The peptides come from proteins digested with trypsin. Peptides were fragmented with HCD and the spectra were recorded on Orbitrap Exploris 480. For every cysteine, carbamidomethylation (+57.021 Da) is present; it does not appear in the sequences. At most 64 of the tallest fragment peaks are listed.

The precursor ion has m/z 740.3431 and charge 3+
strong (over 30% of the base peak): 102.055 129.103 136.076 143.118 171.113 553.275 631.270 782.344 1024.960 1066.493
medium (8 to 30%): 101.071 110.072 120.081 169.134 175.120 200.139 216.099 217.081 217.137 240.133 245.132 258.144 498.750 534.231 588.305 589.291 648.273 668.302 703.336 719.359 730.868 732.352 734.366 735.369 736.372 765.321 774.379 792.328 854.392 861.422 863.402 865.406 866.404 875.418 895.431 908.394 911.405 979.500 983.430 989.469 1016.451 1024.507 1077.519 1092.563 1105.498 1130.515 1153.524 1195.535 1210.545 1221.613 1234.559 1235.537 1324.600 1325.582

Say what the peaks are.
E immonium (102.055), H immonium (110.072), F immonium (120.081), a2 (143.118), b2 (171.113), y1 (175.120), internal-SE (217.081), b3-H2O (240.133), b3 (258.144), y5 (553.275), y6 (668.302), y7-NH3 (765.321), y7 (782.344), y8 (895.431), b8 (911.405), y18-NH3 2+ (1016.451), y18 2+ (1024.960), y10 (1066.493), b10 (1153.524), y11 (1195.535), b11 (1210.545), b12 (1324.600)

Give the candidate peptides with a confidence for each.
AVSELCHNIEGNINDGSFSR (confidence 99%)

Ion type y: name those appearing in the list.
y1, y5, y6, y7, y8, y10, y11 and y18.

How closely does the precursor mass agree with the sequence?
The m/z should be 740.3430 in theory, so the error is +0.1 ppm.